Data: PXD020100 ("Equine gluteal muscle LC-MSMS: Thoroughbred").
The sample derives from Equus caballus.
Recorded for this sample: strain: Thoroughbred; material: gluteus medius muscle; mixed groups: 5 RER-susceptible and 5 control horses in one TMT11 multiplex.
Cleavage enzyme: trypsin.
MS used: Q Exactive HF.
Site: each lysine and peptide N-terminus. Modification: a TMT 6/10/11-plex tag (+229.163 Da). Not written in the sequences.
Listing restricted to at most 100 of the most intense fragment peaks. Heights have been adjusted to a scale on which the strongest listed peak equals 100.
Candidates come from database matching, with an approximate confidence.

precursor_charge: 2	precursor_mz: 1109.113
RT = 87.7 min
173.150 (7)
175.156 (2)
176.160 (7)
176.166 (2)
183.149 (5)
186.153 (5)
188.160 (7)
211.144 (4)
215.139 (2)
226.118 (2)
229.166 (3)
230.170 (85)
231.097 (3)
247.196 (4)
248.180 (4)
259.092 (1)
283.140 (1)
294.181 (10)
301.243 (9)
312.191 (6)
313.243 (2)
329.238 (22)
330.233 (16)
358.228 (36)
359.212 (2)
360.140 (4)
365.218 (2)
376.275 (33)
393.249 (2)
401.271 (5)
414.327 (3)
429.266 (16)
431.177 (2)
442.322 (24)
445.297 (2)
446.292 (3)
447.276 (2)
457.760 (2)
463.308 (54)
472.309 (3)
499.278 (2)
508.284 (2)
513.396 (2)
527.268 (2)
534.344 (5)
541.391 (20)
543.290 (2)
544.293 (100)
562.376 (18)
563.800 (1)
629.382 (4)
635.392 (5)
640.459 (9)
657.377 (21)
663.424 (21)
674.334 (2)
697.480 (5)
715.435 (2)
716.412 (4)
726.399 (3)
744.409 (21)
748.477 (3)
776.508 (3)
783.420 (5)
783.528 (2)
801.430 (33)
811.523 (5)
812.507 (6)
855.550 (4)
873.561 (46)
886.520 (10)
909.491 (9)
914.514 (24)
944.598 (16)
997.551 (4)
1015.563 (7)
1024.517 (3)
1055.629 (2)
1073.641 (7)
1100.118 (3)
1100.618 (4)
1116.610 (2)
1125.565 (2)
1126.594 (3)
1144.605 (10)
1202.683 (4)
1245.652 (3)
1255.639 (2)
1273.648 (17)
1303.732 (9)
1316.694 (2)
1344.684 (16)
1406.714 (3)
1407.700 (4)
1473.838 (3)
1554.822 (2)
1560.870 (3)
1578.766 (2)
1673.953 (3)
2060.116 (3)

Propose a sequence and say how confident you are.
QADLSGITEEAPLTVSK 99%

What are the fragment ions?
376.275  y1+
463.308  y2+
562.376  y3+
663.424  y4+
776.508  y5+
873.561  y6+
944.598  y7+
1073.641  y8+
1202.683  y9+
1303.732  y10+
1473.838  y12+
1560.870  y13+
1673.953  y14+
358.228  b1+
429.266  b2+
544.293  b3+
657.377  b4+
744.409  b5+
801.430  b6+
914.514  b7+
1015.563  b8+
1144.605  b9+
1273.648  b10+
1344.684  b11+
1554.822  b13+
445.297  y2-H2O+
855.550  y6-H2O+
1055.629  y8-H2O+
527.268  b3-NH3+
726.399  b5-H2O+
783.420  b6-H2O+
997.551  b8-H2O+
1126.594  b9-H2O+
1255.639  b10-H2O+
330.233  a1+
401.271  a2+
629.382  a4+
716.412  a5+
886.520  a7+
1116.610  a9+
1245.652  a10+
1316.694  a11+
1100.118  precursor-H2O++
1100.618  precursor-NH3++
183.149  internal-PL-CO
211.144  internal-PL
215.139  internal-IT
231.097  internal-TE
259.092  internal-EE
294.181  internal-PLT-H2O
312.191  internal-PLT
360.140  internal-TEE
431.177  internal-TEEA
230.170  intact tag

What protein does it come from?
Alpha-1-antitrypsin (Spi2-13, B5BV12), residues 342 to 358 (other genes whose proteins hold it: 4).

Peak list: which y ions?
y1, y2, y3, y4, y5, y6, y7, y8, y9, y10, y12, y13 and y14.

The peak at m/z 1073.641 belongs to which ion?
m/z 1073.641 is y8+: the last 8 residues (EAPLTVSK), charge 1+.